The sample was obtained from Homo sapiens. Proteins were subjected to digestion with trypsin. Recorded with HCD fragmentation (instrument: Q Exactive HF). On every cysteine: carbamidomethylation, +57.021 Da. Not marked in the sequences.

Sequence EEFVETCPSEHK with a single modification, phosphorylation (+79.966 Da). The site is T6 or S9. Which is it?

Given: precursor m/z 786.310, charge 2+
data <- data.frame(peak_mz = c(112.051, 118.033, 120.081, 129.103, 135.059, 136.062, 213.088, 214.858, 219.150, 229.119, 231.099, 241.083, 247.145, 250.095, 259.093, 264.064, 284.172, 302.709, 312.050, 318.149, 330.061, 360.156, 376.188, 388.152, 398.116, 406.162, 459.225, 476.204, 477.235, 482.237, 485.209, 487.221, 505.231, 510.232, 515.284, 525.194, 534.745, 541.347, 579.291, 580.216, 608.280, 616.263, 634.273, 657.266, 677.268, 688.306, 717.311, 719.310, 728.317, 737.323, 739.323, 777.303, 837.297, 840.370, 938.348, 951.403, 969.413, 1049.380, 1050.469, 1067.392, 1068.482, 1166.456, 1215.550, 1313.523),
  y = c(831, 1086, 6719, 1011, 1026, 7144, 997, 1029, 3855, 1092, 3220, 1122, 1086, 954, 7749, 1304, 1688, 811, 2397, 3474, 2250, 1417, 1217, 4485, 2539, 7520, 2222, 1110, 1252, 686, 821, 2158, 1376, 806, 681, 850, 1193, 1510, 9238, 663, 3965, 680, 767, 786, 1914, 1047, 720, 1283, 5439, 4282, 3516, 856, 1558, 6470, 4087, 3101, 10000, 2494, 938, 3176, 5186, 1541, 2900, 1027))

The modification is assigned to S9: EEFVETCPS[Phospho]EHK. With the modification on S9 there is a fit to y4 at 580.216, y5 at 677.268 and y6 at 837.297; with it on T6 there is not.

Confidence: secure, 99%
Ion assignments:
120.081,imm F
129.103,y1-H2O
219.150,int(FV-CO)
229.119,int(VE)
231.099,a2
241.083,b2-H2O
247.145,int(FV)
259.093,b2
284.172,y2
376.188,int(EFV)
388.152,b3-H2O
406.162,b3
477.235,a4
482.237,y4-H3PO4
485.209,y8-H3PO4++
487.221,b4-H2O
505.231,b4
525.194,y8-H2O++
534.745,y9-H3PO4++
579.291,y5-H3PO4
580.216,y4
608.280,y10-H3PO4++
616.263,b5-H2O
634.273,b5
657.266,y10++
677.268,y5
717.311,b6-H2O
737.323,parent-H3PO4++
739.323,y6-H3PO4
777.303,parent-H2O++
837.297,y6
840.370,y7-H3PO4
938.348,y7
969.413,y8-H3PO4
1049.380,y8-H2O
1067.392,y8
1068.482,y9-H3PO4
1166.456,y9
1215.550,y10-H3PO4
1313.523,y10